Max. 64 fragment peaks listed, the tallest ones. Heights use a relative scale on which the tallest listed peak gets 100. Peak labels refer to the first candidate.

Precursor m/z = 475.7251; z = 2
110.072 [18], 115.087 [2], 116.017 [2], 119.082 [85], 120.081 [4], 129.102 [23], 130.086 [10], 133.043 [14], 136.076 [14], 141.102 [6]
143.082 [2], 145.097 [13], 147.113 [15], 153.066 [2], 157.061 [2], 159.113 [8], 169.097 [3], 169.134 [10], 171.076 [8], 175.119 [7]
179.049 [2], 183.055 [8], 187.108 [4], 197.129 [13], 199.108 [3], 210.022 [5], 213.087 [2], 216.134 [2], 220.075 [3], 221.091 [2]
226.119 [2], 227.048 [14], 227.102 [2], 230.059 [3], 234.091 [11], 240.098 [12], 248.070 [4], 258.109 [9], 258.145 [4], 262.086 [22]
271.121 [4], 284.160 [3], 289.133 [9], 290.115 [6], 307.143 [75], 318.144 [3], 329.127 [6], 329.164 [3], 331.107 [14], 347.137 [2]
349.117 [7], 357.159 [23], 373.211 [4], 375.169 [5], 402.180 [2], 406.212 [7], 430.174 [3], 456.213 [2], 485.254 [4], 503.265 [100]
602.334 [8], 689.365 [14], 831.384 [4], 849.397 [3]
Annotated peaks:
147.113  y1 +K
307.143  y2 +C(cam)
406.212  y3 +V
503.265  y4 +P
602.334  y5 +V
689.365  y6 +S
849.397  y7 +C(cam)
262.086  b2 +TC(cam)
349.117  b3 +S
129.102  y1-H2O
130.086  y1-NH3
289.133  y2-H2O
290.115  y2-NH3
485.254  y4-H2O
831.384  y7-H2O
331.107  b3-H2O
430.174  b4-H2O
234.091  a2
159.113  int(SV-CO)
169.097  int(SV-H2O)
169.134  int(VP-CO)
187.108  int(SV)
197.129  int(VP)
220.075  int(C(cam)S-CO)
230.059  int(C(cam)S-H2O)
248.070  int(C(cam)S)
284.160  int(SVP)
329.127  int(C(cam)SV-H2O)
347.137  int(C(cam)SV)
357.159  int(PVC(cam))
133.043  C(cam) immonium
Best hit: TC(cam)SVPVC(cam)K (confidence 0.99)
Elemental formula: C38H67N11O13S2; Explained intensity: 63%; Bonds covered: 7 of 7; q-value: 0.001; Measured neutral mass: 949.436 Da; Order taken from the database: none

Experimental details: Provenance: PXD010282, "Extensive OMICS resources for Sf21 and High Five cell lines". The study covers Spodoptera frugiperda and Trichoplusia ni. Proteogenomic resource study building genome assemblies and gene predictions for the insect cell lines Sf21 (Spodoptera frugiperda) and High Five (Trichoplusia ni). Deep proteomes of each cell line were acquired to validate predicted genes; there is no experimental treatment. Experimental condition: strain: Sf21; material: cells; extract: tryptic peptides, high pH reversed-phase prefractionated; method: MaxQuant Andromeda peak list, HCD FTMS. Proteolytic enzyme: trypsin. Where isotope peaks gave a fragment's charge, it was converted to its singly charged m/z.